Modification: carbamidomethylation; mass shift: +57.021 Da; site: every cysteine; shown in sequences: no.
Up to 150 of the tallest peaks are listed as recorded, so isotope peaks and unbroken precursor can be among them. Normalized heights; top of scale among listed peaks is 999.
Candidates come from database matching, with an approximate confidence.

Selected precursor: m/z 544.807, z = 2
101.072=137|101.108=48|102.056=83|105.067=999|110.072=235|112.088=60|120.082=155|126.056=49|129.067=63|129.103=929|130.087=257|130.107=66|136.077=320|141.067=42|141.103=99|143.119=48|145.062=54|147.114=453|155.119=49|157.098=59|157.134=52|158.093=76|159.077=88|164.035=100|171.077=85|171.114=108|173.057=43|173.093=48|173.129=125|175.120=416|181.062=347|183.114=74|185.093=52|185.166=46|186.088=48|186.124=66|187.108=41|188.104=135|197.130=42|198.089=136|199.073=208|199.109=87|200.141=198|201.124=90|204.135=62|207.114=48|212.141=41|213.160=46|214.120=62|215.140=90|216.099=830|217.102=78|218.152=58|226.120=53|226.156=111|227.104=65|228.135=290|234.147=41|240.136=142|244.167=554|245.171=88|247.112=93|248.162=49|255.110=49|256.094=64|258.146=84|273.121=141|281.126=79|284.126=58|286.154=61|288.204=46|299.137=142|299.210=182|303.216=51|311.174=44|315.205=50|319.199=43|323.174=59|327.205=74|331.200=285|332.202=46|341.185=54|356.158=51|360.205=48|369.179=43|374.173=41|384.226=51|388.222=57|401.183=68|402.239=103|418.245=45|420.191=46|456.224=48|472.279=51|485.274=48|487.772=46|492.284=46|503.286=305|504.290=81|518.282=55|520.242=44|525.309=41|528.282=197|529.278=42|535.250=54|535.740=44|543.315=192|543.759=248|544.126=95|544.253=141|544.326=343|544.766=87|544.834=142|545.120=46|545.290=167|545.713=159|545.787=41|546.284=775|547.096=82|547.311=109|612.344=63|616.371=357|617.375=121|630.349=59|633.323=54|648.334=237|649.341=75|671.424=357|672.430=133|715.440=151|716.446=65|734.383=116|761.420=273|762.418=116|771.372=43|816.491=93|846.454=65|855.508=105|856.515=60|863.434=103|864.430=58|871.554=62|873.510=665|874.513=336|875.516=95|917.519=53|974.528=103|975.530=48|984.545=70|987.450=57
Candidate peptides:
1) SQGTVITASPK	90%
Mods: none; Chemical formula: C46H81N13O17; Matched intensity: 38%; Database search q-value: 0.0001; Protein: CDP-diacylglycerol--glycerol-3-phosphate 3-phosphatidyltransferase (PEL1, A0A1D8PQL5); Position in protein: 320-330; Organism: Candida albicans; Precursor neutral mass: 1087.599 Da; Order not shown by the fragments: S1-Q2
Marked peaks: Q immonium 101.072, K immonium 101.108, y1-H2O 129.103, y1-NH3 130.087, y1-H2O M+1 130.107, y1 147.114, a2 188.104, b2-H2O 198.089, b2-NH3 199.073, b2 216.099, b2 M+1 217.102, y2-H2O 226.156, GTV-H2O internal 240.136, y2 244.167, y2 M+1 245.171, b3-H2O 255.110, b3-NH3 256.094, GTV internal 258.146, b3 273.121, y3 331.200, y3 M+1 332.202, b4-H2O 356.158, b4 374.173, y4-H2O 384.226, y4 402.239, y5-H2O 485.274, y10-H2O^2 492.284, y5 503.286, y5 M+1 504.290, y6 616.371, y6 M+1 617.375, y7 715.440, y7 M+1 716.446, y8 816.491, y9 873.510, y9 M+1 874.513, y9 M+2 875.516, y10-NH3 984.545

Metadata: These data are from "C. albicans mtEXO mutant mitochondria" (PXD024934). The material is from Candida albicans. Sample details: material: isolated mitochondria; extract: FASP trypsin digest. Peptides were produced with trypsin as the protease. Acquired on LTQ Orbitrap Elite with HCD.